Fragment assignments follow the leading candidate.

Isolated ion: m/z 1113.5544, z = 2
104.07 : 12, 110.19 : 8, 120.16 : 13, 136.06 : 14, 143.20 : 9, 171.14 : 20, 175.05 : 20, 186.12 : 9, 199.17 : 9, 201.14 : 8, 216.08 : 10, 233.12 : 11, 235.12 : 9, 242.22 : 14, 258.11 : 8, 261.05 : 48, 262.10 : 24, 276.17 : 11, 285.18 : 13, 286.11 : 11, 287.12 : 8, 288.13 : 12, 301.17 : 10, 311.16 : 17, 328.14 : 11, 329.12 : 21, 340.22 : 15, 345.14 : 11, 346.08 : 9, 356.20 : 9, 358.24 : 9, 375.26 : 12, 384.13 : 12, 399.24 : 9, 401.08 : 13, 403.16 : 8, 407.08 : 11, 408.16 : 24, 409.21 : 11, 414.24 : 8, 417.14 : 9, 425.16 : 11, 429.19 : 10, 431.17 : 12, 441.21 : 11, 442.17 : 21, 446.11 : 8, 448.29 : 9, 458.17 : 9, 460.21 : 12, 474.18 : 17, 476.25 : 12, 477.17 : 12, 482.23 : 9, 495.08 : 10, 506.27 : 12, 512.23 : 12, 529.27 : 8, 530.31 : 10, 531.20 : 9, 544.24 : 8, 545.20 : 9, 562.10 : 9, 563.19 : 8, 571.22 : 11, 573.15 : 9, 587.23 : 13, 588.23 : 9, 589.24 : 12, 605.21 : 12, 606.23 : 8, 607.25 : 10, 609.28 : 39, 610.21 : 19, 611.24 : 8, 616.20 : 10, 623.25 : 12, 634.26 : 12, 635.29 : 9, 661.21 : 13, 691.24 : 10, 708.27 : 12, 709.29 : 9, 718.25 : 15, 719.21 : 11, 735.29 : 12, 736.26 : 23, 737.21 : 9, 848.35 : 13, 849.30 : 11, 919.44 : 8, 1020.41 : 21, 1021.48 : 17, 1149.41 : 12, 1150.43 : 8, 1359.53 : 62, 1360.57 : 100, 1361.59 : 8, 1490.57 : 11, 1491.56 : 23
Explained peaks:
175.05,y1 +R
375.26,y3 +LS
506.27,y4 +M
634.26,y5 +Q
735.29,y6 +T
848.35,y7 +L
919.44,y8 +A
1020.41,y9 +T
1149.41,y10 +E
1359.53,y12 +PL
1490.57,y13 +M
261.05,b2 +ME
408.16,b3 +F
495.08,b4 +S
623.25,b6 +AG
736.26,b7 +L
1491.56,b14
605.21,b6-H2O
1360.57,b13-H2O
233.12,a2
708.27,a7
718.25,b7-H2O or y6-NH3
120.16,Imm-F
737.21,b7 isotope
1021.48,y9 isotope
1150.43,y10 isotope
1361.59,b13-H2O isotope
Possible peptides:
1. MEFSAGLMPLETALTQMLSR (99%)
Elemental formula: C96H160N24O30S3 | Calculated monoisotopic mass: 2225.0894 Da | Precursor error: +2.2 ppm | Cleavages seen: 15 of 19 | Order not fixed by the main ion series: M1-E2, A5-G6, P9-L10, L18-S19

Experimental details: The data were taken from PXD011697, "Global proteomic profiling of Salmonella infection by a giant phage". Organism(s): Salmonella phage SPN3US. Recorded for this sample: material: cells; medium: M9CA medium with glucose. The digest was prepared with trypsin. Acquisition was done on Orbitrap Fusion Lumos. MS2 resolution: low (0.5 m/z tolerance).